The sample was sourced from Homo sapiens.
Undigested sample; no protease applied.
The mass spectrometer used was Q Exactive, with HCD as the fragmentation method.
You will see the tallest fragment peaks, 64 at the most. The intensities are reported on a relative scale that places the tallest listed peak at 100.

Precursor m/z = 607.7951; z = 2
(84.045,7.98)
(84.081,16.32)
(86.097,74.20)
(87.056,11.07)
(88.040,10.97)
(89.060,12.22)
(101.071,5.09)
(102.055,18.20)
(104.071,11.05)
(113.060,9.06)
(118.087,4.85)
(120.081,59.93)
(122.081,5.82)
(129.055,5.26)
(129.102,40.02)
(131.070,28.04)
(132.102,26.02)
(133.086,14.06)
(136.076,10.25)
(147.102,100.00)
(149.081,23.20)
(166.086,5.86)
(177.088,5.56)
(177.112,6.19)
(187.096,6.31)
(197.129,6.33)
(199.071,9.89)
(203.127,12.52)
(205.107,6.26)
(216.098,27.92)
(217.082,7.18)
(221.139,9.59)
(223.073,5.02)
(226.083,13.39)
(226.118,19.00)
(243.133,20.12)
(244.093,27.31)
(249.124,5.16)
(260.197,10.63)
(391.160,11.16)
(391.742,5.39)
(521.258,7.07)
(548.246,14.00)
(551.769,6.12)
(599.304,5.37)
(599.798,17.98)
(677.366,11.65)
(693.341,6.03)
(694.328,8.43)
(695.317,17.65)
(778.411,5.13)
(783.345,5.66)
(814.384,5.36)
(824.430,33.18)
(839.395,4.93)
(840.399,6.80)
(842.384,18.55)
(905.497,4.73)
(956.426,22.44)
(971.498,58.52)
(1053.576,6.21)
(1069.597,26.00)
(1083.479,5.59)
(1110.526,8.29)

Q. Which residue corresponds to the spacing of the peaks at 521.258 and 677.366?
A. Observed difference: 156.108. Matching residue: arginine (R). Residue mass: 156.101.

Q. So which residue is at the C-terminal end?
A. The residue is leucine or isoleucine (L/I).

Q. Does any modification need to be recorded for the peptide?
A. No, none to report.

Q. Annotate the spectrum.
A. 84.045: Imm-E-H2O, 86.097: Imm-L/I, 87.056: a1, 102.055: Imm-E, 120.081: Imm-F, 132.102: y1, 136.076: Imm-Y, 216.098: a2, 226.083: b2-H2O, 243.133: y2-H2O, 244.093: b2, 391.160: b3, 521.258: y4, 677.366: y5, 694.328: b5, 824.430: y6, 971.498: y7, 1083.479: b8

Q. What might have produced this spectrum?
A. NEFFRPYEL
Match confidence: 0.99
Also possible: nothing close
Likely interfering peptide: REFDFFNKI/2 at m/z 608.31, with 260.197: y2, 548.246: b4, 695.317: b5, 842.384: b6, 956.426: b7